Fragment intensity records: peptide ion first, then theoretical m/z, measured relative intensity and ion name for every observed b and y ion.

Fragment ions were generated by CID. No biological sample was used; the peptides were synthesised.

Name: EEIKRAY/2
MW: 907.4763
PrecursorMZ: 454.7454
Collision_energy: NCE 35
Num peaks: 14
182.081 10 y1
253.118 7 y2
259.092 21 b2
269.161 5 y4^2+
325.703 100 y5^2+
328.690 6 b5^2+
364.208 70 b6^2+
372.177 3 b3
390.224 11 y6^2+
409.219 51 y3
537.314 57 y4
650.398 61 y5
656.373 2 b5
727.410 13 b6

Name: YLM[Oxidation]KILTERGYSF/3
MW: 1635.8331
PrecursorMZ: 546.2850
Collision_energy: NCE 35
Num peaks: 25
166.086 7 y1
253.118 9 y2
276.646 1 b4^2+
277.155 7 b2
333.188 1 b5^2+
389.730 6 b6^2+
424.190 2 b3
430.201 4 y7^2+
440.254 3 b7^2+
473.203 1 y4
486.743 3 y8^2+
552.285 1 b4
582.826 6 b9^2+
607.332 9 y10^2+
611.337 3 b10^2+
629.304 3 y5
665.369 6 b5
680.850 77 y11^2+
692.868 26 b11^2+
736.384 100 b12^2+
737.392 35 y12^2+
758.347 6 y6
778.453 3 b6
859.394 15 y7
972.479 3 y8

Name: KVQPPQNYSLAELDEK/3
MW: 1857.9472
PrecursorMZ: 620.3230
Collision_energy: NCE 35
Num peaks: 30
228.171 1 b2
276.155 4 y2
339.700 7 b6^2+
356.229 28 b3
391.182 9 y3
396.722 2 b7^2+
409.219 6 y7^2+
452.735 3 y8^2+
453.282 3 b4
478.253 23 b8^2+
504.266 9 y4
521.769 13 b9^2+
534.266 3 y9^2+
578.311 29 b10^2+
591.288 6 y10^2+
613.830 2 b11^2+
633.309 18 y5
678.393 17 b6
704.346 48 y6
734.893 20 b13^2+
752.370 100 y13^2+
792.436 13 b7
816.399 3 y14^2+
817.430 20 y7
856.928 9 b15^2+
904.462 29 y8
955.500 4 b8
1042.532 3 b9
1067.526 2 y9
1181.568 2 y10

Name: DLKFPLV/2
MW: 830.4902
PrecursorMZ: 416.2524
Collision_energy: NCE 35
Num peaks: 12
118.086 1 y1
229.118 22 b2
231.170 2 y2
301.171 10 b5^2+
328.223 7 y3
357.213 24 b3
358.739 8 y6^2+
475.292 12 y4
504.282 16 b4
601.334 9 b5
603.386 67 y5
714.419 100 b6

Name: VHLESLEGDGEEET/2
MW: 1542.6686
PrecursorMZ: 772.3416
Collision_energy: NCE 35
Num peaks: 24
237.135 2 b2
249.108 2 y2
350.219 3 b3
378.151 3 y3
479.261 7 b4
564.215 4 y5
566.293 4 b5
583.770 4 b11^2+
648.291 18 b12^2+
679.242 22 y6
712.812 100 b13^2+
722.807 2 y13^2+
736.263 28 y7
808.420 40 b7
865.306 19 y8
978.390 4 y9
980.468 23 b9
1037.490 5 b10
1065.422 6 y10
1166.532 24 b11
1194.464 1 y11
1295.575 21 b12
1307.548 1 y12
1424.618 2 b13

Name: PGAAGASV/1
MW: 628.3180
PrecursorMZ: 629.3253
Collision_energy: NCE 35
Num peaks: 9
205.118 2 y2
226.119 15 b3
297.156 28 b4
354.177 26 b5
404.214 10 y5
425.214 100 b6
475.251 7 y6
512.246 48 b7
532.273 4 y7

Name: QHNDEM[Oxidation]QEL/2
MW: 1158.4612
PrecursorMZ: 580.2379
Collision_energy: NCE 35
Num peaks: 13
261.145 3 y2
386.140 1 b6^2+
389.203 5 y3
450.169 10 b7^2+
495.195 1 b4
514.691 100 b8^2+
516.209 3 y8^2+
536.238 5 y4
624.237 5 b5
771.273 9 b6
894.351 1 y7
899.331 12 b7
1028.374 2 b8

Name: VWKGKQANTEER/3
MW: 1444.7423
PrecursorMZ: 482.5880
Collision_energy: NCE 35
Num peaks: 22
175.119 3 y1
286.155 18 b2
304.162 13 y2
364.216 1 b6^2+
399.735 3 b7^2+
414.250 1 b3
424.199 2 y7^2+
433.204 4 y3
456.756 3 b8^2+
471.271 13 b4
488.246 1 y8^2+
507.280 3 b9^2+
516.757 52 y9^2+
534.252 6 y4
571.801 16 b10^2+
580.805 100 y10^2+
599.366 2 b5
636.323 3 b11^2+
648.295 6 y5
673.844 16 y11^2+
719.332 5 y6
847.390 3 y7

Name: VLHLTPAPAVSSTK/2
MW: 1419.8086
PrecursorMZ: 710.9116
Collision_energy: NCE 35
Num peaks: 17
350.219 24 b3
422.225 3 y4
463.303 17 b4
521.293 1 y5
536.306 5 y11^2+
564.350 41 b5
604.835 54 y12^2+
661.403 4 b6
689.383 7 y7
732.440 2 b7
760.420 2 y8
857.473 100 y9
958.520 57 y10
999.599 3 b10
1071.604 24 y11
1208.663 2 y12
1274.710 1 b13